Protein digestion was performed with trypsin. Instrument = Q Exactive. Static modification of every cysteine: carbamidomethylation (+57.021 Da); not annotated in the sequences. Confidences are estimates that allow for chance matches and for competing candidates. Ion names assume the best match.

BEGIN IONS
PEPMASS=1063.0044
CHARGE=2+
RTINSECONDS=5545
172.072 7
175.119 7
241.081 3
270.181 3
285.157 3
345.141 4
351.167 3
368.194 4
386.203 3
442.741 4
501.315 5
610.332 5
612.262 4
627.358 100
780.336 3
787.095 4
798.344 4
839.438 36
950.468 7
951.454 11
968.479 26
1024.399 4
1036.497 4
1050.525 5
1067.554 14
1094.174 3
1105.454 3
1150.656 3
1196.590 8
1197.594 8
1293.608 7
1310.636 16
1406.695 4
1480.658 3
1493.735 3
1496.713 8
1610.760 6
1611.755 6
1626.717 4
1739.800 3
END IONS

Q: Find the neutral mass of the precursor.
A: 2123.994 Da, from (m/z − 1.00728) × 2.

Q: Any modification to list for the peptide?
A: None to report.

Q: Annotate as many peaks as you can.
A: 175.119 y1 +R | 627.358 y5 | 839.438 y7 +PD | 968.479 y8 +E | 1067.554 y9 +V | 1196.590 y10 +E | 1310.636 y11 +N | 1496.713 y12 +W | 1610.760 y13 +N | 1739.800 y14 +E | 172.072 b2 +GN | 285.157 b3 +L | 386.203 b4 +T | 610.332 y5-NH3 | 950.468 y8-H2O | 951.454 y8-NH3 | 1050.525 y9-NH3 | 1293.608 y11-NH3 | 368.194 b4-H2O | 612.262 b6-NH3 | 798.344 b7-NH3 | 345.141 int(TEN) | 1197.594 y10 13C | 1611.755 y13 13C

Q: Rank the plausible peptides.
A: GNLTENWNEVEPDPNQLR
Confidence: 99%

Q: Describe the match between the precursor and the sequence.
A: Calculation gives m/z 1063.0009, hence an error of +3.3 ppm.

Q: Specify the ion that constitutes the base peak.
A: m/z 627.358 is assigned as y5, that is, the last 5 residues (PNQLR), charge 1+.

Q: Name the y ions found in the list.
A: y1, y5, y7, y8, y9, y10, y11, y12, y13 and y14.

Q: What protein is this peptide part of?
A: Homogentisate 1,2-dioxygenase (hgd, A0A8C4HIJ2), residues 91 to 108.